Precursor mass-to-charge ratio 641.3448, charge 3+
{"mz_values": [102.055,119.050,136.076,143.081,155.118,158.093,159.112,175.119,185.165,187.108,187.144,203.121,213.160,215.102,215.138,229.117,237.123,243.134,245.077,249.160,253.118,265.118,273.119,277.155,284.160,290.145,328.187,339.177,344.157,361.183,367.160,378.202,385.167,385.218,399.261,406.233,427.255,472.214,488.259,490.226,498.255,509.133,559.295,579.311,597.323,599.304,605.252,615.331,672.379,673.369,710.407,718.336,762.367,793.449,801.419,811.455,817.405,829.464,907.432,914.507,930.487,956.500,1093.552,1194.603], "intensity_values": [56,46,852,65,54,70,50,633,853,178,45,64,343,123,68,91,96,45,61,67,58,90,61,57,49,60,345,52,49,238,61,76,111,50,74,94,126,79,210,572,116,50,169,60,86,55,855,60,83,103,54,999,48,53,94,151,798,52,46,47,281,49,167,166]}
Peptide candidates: {"VIDVSTITYLVLDEADR": "very high, 99%"}
Mods: none | Molecular formula: C85H140N20O30 | Share of listed intensity explained: 82% | Protein match: RNA helicase (Dmel\CG7878, Q7K4L8) | Protein positions: 425-441 | Organism: Drosophila melanogaster
Peak identities: 102.06 -> imm(E), 136.08 -> imm(Y), 158.09 -> y1-NH3, 159.11 -> internal-VS-CO, 175.12 -> y1, 185.17 -> a2, 187.11 -> internal-VS, 187.14 -> internal-TI-CO, 213.16 -> b2, 215.10 -> internal-DV, 215.14 -> internal-TI, 229.12 -> internal-ID, 237.12 -> internal-TY-CO, 245.08 -> internal-DE, 249.16 -> internal-YL-CO, 265.12 -> internal-TY, 273.12 -> y2-NH3, 277.16 -> internal-YL, 290.15 -> y2, 328.19 -> b3, 344.16 -> y3-NH3, 361.18 -> y3, 378.20 -> internal-ITY, 399.26 -> a4, 427.26 -> b4, 472.21 -> y4-H2O, 490.23 -> y4, 597.32 -> b6-H2O, 605.25 -> y5, 615.33 -> b6, 710.41 -> b7-H2O, 718.34 -> y6, 811.46 -> b8-H2O, 817.41 -> y7, 829.46 -> b8, 930.49 -> y8, 1093.55 -> y9, 1194.60 -> y10

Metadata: The sample was obtained from Drosophila melanogaster. Protein digestion was performed with trypsin. Instrument used: Q Exactive. Fragmentation used: HCD.